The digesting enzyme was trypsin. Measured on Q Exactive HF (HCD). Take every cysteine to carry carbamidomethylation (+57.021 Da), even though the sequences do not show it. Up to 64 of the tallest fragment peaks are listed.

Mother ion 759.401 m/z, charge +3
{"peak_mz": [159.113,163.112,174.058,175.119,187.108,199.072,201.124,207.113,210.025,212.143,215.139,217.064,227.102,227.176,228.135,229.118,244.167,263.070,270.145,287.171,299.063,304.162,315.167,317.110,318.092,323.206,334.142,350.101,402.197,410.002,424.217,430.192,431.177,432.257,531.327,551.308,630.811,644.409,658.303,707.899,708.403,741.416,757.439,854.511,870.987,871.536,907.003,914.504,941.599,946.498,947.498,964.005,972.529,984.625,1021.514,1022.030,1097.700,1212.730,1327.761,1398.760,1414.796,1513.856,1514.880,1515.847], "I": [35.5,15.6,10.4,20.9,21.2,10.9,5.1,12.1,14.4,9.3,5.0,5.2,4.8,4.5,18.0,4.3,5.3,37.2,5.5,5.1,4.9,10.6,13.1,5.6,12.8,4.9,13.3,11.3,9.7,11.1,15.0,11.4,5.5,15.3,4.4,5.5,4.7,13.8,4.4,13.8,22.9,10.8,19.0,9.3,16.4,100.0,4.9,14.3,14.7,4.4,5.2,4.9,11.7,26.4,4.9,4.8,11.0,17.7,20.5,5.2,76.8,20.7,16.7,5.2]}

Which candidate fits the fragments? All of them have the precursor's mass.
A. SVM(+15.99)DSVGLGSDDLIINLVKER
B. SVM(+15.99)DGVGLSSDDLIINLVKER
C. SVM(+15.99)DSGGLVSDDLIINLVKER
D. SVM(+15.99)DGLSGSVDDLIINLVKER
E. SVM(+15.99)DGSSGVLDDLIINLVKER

Answer C: SVM(+15.99)DSGGLVSDDLIINLVKER.

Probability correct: 99%
Annotation: 159.11 [a2]; 175.12 [y1]; 187.11 [b2]; 201.12 [internal DL-CO]; 227.18 [internal LI]; 228.14 [internal IN]; 229.12 [internal DL]; 263.07 [internal M(+15.99)D]; 270.15 [b3-CH4SO]; 304.16 [y2]; 315.17 [internal SGGL]; 317.11 [internal DSGG]; 318.09 [internal SDD]; 334.14 [b3]; 350.10 [internal M(+15.99)DS]; 431.18 [internal SDDL]; 432.26 [y3]; 531.33 [y4]; 644.41 [y5]; 707.90 [y12++]; 708.40 [y12++ iso1]; 741.42 [y6-NH3]; 757.44 [y13++]; 854.51 [y7-NH3]; 870.99 [y16++]; 871.54 [y7]; 914.50 [y17++]; 984.63 [y8]; 1097.70 [y9]; 1212.73 [y10]; 1327.76 [y11]; 1414.80 [y12]; 1513.86 [y13]